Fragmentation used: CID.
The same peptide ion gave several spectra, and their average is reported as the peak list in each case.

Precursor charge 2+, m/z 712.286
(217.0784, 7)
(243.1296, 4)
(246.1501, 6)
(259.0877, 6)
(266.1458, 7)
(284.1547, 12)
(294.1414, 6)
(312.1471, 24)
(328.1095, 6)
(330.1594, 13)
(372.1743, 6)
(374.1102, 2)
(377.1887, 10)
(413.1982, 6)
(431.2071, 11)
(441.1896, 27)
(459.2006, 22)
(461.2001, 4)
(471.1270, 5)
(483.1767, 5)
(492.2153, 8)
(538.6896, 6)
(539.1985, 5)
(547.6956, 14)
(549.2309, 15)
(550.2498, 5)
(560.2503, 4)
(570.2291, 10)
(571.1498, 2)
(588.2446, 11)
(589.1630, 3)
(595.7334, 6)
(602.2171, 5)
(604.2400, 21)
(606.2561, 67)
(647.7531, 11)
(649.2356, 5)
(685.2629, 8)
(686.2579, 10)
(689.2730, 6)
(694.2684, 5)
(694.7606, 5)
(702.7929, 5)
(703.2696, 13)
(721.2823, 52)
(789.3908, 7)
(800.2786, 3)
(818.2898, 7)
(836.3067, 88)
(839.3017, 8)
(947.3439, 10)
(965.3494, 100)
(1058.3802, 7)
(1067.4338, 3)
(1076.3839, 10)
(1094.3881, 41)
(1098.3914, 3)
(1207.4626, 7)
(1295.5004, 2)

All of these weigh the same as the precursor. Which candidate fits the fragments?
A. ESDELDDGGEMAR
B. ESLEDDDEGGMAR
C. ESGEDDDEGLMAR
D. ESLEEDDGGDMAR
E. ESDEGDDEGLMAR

It's D: ESLEEDDGGDMAR. Matched b and y fragment ions: 7 for A, 13 for B, 6 for C, 20 for D and 6 for E.

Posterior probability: 99%
Explained peaks: 965.35 y9 | 836.31 y8 | 606.26 y6 | 721.28 y7 | 1094.39 y10 | 441.19 b4-H2O | 312.15 b3-H2O | 459.20 b4 | 604.24 y11++ | 549.23 y5 | 547.70 y10++ | 330.16 b3 | 703.27 b6 | 588.24 b5 | 647.75 y12++ | 431.21 a4 | 1076.38 y10-H2O | 570.23 b5-H2O | 947.34 y9-H2O | 377.19 y3 | 492.22 y4 | 685.26 b6-H2O | 217.08 b2 | 1207.46 y11 | 818.29 b7 | 372.17 int(LEE) | 246.15 y2 | 259.09 int(EE) | 595.73 y11-NH3++ | 538.69 y10-H2O++ | 539.20 y10-H2O++ iso1 | 483.18 y9++ | 243.13 int(LE) | 560.25 a5 | 800.28 b7-H2O | 374.11 int(EED)